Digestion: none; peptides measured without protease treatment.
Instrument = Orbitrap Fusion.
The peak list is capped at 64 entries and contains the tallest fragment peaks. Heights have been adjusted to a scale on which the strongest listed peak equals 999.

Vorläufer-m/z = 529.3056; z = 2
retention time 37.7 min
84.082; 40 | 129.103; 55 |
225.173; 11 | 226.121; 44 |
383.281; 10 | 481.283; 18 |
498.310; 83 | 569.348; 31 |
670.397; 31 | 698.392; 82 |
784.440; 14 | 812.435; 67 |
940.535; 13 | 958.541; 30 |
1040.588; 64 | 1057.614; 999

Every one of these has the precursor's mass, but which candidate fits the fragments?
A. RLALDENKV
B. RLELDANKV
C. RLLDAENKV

Choice C (RLLDAENKV).

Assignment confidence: confident
Peaks accounted for: imm. K-NH3 = 84.082, b(3) = 383.281, b(4)-NH3 = 481.283, b(4) = 498.310, b(5) = 569.348, a(6) = 670.397, b(6) = 698.392, a(7) = 784.440, b(7) = 812.435, b(8) = 940.535, parent = 1057.614